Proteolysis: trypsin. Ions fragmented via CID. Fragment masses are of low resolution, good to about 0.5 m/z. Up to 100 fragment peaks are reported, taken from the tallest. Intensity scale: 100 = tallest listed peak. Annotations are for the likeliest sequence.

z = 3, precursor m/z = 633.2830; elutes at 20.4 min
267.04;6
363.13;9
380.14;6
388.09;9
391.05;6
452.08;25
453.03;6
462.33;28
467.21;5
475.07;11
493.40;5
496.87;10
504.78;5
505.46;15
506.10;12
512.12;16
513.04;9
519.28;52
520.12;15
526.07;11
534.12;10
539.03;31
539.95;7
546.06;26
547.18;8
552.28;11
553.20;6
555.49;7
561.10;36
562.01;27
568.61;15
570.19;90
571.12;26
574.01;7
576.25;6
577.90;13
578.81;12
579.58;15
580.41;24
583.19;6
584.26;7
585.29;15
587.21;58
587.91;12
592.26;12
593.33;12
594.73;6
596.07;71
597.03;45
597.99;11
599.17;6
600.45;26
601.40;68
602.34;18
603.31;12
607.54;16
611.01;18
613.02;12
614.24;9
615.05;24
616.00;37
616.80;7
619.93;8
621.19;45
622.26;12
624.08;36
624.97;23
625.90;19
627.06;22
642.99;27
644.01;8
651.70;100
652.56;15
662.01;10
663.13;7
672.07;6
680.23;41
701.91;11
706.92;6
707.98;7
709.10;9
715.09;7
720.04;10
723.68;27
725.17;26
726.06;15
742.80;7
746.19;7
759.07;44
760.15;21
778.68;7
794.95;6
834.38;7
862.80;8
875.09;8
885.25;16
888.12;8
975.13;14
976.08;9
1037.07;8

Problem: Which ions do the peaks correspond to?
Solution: 452.08: y4, 539.03: y5 +S, 759.07: y7 +YG, 888.12: y8 +E, 587.21: y11(2+) +PTS, 709.10: y13(2+) +NE, 885.25: y16(2+) +SEH, 725.17: b6, 363.13: b6(2+), 462.33: b8(2+) +PT, 505.46: b9(2+) +S, 570.19: b10(2+) +E, 680.23: b12(2+) +YG, 723.68: b13(2+) +S, 596.07: y6 or b5, 651.70: y12(2+) or b11(2+), 539.95: y5 M+1, 726.06: b6 M+1, 760.15: y7 M+1

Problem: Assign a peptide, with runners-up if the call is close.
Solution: KSEHNEPTSEYGSGYGR
Confidence: high, 99%

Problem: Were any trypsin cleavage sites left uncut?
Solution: After K1; 1 in total.

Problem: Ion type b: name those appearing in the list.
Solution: b6, b8, b9, b10, b12 and b13.

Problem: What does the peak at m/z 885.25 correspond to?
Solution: That's y16(2+) at m/z 885.25, in other words the last 16 residues (SEHNEPTSEYGSGYGR), charge 2+.

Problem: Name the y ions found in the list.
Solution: y4, y5, y7, y8, y11, y13 and y16.